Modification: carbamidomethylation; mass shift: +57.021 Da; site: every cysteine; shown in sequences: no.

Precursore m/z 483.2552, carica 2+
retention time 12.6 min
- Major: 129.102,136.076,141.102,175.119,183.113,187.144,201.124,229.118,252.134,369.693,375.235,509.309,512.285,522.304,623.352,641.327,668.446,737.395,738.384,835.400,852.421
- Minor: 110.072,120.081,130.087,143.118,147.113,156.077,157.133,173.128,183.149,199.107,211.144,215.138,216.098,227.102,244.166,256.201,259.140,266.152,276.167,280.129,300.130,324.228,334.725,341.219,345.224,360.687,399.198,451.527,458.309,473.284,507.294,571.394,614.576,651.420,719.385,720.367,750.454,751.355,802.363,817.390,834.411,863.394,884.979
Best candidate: LDNTFVTR
Confidence in the match: 99%
Chemical formula: C42H68N12O14
Intensity explained: 30%
Bond coverage: 7 of 7
Protein: Small ribosomal subunit protein eS4B (RPS4B, P0CX36)
Termini: one end was not made by the enzyme
Explained peaks: 120.08 (imm F), 175.12 (y1), 201.12 (a2), 229.12 (b2), 259.14 (y2-NH3), 276.17 (y2), 360.69 (y6-NH3 2+), 375.24 (y3), 522.30 (y4), 623.35 (y5), 719.39 (y6-H2O), 720.37 (y6-NH3), 737.40 (y6), 834.41 (y7-H2O), 835.40 (y7-NH3), 852.42 (y7)

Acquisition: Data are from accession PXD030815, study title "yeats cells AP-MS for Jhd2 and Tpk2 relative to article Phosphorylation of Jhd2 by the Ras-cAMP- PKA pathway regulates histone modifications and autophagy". Organism(s): Saccharomyces cerevisiae. Sample conditions: material: affinity-purified protein complexes from cell lysate; medium: YPD rich medium; time: grown to OD600 1.0; extract: anti-FLAG or IgG bead affinity purification, on-bead trypsin digest. Digestion: trypsin. Instrument: Q Exactive HF, HCD.